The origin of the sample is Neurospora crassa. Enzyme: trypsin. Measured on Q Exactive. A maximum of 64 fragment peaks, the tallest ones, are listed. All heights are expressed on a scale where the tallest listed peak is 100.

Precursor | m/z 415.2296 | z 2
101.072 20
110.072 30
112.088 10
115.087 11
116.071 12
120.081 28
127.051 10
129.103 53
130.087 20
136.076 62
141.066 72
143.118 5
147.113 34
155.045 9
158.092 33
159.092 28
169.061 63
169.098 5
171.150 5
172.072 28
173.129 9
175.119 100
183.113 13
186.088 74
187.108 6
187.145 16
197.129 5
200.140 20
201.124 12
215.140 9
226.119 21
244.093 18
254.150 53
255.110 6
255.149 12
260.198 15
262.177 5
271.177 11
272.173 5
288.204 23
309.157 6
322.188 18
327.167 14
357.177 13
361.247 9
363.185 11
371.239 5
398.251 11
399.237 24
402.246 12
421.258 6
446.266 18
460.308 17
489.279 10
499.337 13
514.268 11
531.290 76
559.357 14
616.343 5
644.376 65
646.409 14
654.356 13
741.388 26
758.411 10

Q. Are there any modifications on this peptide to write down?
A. None.

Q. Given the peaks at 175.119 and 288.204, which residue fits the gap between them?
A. It works out to 113.085, which fits leucine or isoleucine (L/I) (residue mass 113.084).

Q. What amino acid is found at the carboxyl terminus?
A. R (arginine).

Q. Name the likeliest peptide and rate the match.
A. ANLDQIR (firm, 99%)

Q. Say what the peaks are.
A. imm. Q at 101.072, imm. R-NH3 at 112.088, a2+ at 158.092, b2-NH3+ at 169.061, y1+ at 175.119, b2+ at 186.088, a3+ at 271.177, y2+ at 288.204, int LDQ at 357.177, y3-H2O+ at 398.251, y3-NH3+ at 399.237, y4-NH3+ at 514.268, y4+ at 531.290, y5+ at 644.376, y6-NH3+ at 741.388, y6+ at 758.411